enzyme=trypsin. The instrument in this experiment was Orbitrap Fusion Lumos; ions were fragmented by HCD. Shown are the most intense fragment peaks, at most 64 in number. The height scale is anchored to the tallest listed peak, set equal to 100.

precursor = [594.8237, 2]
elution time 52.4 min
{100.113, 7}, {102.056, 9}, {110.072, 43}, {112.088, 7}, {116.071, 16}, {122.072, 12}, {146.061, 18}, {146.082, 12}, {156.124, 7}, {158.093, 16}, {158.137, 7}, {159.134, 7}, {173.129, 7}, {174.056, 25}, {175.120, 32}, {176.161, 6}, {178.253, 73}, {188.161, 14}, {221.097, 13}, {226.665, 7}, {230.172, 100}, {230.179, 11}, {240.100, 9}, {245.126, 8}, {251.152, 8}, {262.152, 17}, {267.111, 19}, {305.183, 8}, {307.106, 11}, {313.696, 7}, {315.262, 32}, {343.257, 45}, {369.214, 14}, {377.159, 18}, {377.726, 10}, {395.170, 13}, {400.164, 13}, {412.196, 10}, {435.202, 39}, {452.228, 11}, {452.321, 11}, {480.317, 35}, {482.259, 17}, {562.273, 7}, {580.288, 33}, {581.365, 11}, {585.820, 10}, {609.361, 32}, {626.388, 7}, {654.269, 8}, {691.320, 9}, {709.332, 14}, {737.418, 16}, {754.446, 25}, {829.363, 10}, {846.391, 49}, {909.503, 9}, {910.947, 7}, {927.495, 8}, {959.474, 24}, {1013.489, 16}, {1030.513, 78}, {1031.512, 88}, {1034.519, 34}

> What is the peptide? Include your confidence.
(tmt)-LHEQW(kyn)SR (confidence 90%)

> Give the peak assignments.
E immonium at 102.056 | H immonium at 110.072 | R-17 immonium at 112.088 | y1-17 at 158.093 | y1 at 175.120 | tag ion at 230.172 | y2-17 at 245.126 | y2 at 262.152 | a1 at 315.262 | b1 at 343.257 | b4(2+) at 369.214 | internal HEQ-18 at 377.159 | internal HEQ at 395.170 | y3-17 at 435.202 | y3 at 452.228 | a2 at 452.321 | b2 at 480.317 | y4-18 at 562.273 | y4 at 580.288 | a3 at 581.365 | precursor-18(2+) at 585.820 | b3 at 609.361 | y5-18 at 691.320 | y5 at 709.332 | b4 at 737.418 | y6-17 at 829.363 | y6 at 846.391 | b5 at 927.495

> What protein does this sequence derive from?
VUT family protein (Dhaf_3218, B8G1I5), residues 44 to 50.

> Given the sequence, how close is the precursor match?
The error is +6.6 ppm relative to the theoretical m/z of 594.8198.

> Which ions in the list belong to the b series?
b1, b2, b3, b4 and b5.